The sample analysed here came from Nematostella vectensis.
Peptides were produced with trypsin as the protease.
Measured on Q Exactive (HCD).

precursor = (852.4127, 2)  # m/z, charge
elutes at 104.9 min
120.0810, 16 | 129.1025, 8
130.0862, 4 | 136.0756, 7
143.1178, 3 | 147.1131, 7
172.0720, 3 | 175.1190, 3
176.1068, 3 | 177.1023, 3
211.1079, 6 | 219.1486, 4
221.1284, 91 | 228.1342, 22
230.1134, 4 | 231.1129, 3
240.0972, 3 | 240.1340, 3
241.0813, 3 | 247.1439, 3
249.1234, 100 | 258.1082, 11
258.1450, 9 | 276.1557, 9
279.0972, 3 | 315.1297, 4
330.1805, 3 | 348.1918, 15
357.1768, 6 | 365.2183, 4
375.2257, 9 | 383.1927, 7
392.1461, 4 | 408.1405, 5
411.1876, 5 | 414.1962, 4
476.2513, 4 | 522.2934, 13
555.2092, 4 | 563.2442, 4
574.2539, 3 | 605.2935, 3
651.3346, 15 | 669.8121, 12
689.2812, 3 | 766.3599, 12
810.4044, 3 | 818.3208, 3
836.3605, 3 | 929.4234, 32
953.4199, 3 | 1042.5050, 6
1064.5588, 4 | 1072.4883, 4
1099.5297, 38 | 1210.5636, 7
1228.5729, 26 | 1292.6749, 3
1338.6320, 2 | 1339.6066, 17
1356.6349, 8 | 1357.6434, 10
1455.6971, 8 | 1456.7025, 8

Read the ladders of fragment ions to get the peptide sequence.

The 2+ precursor at m/z 852.4127 corresponds to a neutral mass of 1702.811 Da.

Beginning at water plus a proton (19.018), read the y ions from the C-terminus:
y1 147.1131: +128.0953 = K
y2 276.1557: +129.0426 = E
y3 375.2257: +99.0700 = V
y4 522.2934: +147.0677 = F
y5 651.3346: +129.0412 = E
y6 766.3599: +115.0253 = D
y7 929.4234: +163.0635 = Y
y8 1042.5050: +113.0816 = L/I
y9 1099.5297: +57.0247 = G
y10 1228.5729: +129.0432 = E
y11 1356.6349: +128.0620 = Q
y12 1455.6971: +99.0622 = V
What is left from the last y ion to MH+: 248.12 = possibly F + T

b series, read from the N-terminus, beginning at a proton (1.007):
b2 249.1234: +248.1161 = possibly F + T
b3 348.1918: +99.0684 = V
b4 476.2513: +128.0595 = Q
b5 605.2935: +129.0422 = E

The steps fix {248.1161}VQEGLYDEFVEK, where a mass stands for residues that they leave open. Leu and Ile weigh the same, so both are written L.

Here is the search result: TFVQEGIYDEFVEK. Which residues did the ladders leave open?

Gap 248.1161 -> TF (248.116)
Total: 1702.809 Da calculated, 1702.811 Da from the precursor.

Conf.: 0.99
Fragment ions: 120.08: Imm-F | 129.10: y1-H2O | 130.09: y1-NH3 | 136.08: Imm-Y | 147.11: y1 | 219.15: int FV-CO | 221.13: a2 | 228.13: int VQ | 230.11: int QE-CO | 231.11: b2-H2O | 240.10: int QE-H2O | 247.14: int FV | 249.12: b2 | 258.11: int QE | 258.15: y2-H2O | 276.16: y2 | 279.10: int YD | 315.13: int QEG | 330.18: b3-H2O | 348.19: b3 | 357.18: int VQE | 375.23: y3 | 392.15: int DEF | 408.14: int YDE | 414.20: int VQEG | 476.25: b4 | 522.29: y4 | 555.21: int YDEF | 605.29: b5 | 651.33: y5 | 669.81: y11-H2O^2+ | 766.36: y6 | 929.42: y7 | 1042.51: y8 | 1099.53: y9 | 1210.56: y10-H2O | 1228.57: y10 | 1338.63: y11-H2O | 1339.61: y11-NH3 | 1356.63: y11 | 1357.64: y11 isotope | 1455.70: y12 | 1456.70: y12 isotope